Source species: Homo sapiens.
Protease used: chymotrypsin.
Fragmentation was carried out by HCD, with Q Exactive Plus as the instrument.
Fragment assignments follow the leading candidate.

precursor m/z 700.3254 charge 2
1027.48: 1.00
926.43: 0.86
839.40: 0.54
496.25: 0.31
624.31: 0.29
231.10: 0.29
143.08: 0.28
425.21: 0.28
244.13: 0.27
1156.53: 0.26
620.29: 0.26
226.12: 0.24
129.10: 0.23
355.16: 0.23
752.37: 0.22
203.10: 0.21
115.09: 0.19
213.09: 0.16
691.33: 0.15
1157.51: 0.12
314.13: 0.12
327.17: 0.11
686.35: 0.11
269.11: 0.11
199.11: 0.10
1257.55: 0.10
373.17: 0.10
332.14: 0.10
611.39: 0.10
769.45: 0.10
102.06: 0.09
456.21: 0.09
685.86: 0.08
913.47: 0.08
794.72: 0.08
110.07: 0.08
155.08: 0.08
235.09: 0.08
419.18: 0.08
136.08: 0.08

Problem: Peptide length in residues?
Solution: Length: 13 residues.

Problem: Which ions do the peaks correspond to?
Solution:
y2+: 269.11
y3+: 425.21
y4+: 496.25
y5+: 624.31
y6+: 752.37
y7+: 839.40
y8+: 926.43
y9+: 1027.48
y10+: 1156.53
y11+: 1257.55
b2+: 143.08
b3+: 244.13
b4+: 373.17
y11-H2O++: 620.29
b3-H2O+: 226.12
b4-H2O+: 355.16
b5-H2O+: 456.21
a2+: 115.09
parent-H2O++: 691.33
int TE-CO: 203.10
int TE-H2O: 213.09
int TE: 231.10
int TET-H2O: 314.13
int TET: 332.14
int TETS: 419.18
imm(E): 102.06
imm(Y): 136.08

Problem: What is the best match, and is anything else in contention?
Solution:
- AATETSSQQARSY	99%

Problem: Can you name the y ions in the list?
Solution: y2, y3, y4, y5, y6, y7, y8, y9, y10 and y11.

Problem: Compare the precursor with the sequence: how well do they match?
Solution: Error -0.9 ppm vs. calculated m/z 700.3260.

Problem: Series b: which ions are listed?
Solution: b2, b3 and b4.